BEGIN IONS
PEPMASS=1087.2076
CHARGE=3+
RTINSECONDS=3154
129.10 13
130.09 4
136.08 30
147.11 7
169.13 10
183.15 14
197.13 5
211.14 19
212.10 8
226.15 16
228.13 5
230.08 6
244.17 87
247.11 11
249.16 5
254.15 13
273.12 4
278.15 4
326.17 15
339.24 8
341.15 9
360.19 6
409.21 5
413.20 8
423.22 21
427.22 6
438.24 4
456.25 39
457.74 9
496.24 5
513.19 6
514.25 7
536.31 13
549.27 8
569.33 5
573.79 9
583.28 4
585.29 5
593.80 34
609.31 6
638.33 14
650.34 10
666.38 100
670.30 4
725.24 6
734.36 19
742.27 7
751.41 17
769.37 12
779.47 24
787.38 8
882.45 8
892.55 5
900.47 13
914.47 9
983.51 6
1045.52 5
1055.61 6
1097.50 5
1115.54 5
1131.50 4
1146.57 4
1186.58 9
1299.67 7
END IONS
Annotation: {"y1 +K": 147.11, "y2 +P": 244.17, "y4 +PD": 456.25, "y5 +L": 569.33, "y6 +P": 666.38, "y7 +I": 779.47, "y8 +I": 892.55, "y9 +Y": 1055.61, "b4": 413.20, "b5 +T": 514.25, "b8 +SSV": 787.38, "b9 +L": 900.47, "y1-18": 129.10, "y1-17": 130.09, "y2-18": 226.15, "y4-18": 438.24, "b5-18": 496.24, "b6-18": 583.28, "b7-18": 670.30, "b8-18": 769.37, "b9-18": 882.45, "b10-18": 1045.52, "b11-18": 1146.57, "PL-28 internal": 183.15, "PL internal": 211.14, "PN internal": 212.10, "VQ internal": 228.13, "PLD internal": 326.17, "PNE internal": 341.15, "PLPD internal": 423.22, "PLDT internal": 427.22, "PNEGD internal": 513.19, "immonium Y": 136.08}
Candidate sequences:
  SPLDTSSVLYTAVQPNEGDNDYIIPLPDPK selected as M+1, 90%
Modified residues: none
Formula: C145H224N34O51
Share of listed intensity explained: 65%
Backbone bonds with an ion: 12 of 29
Measured neutral mass: 3258.601 Da (M+1 peak)
Order not fixed by the main ion series: S1-D4, S6-V8, Y10-D21, P27-D28

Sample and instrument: Sampled organism(s): Homo sapiens. Proteins were cut into peptides with trypsin. These are HCD spectra.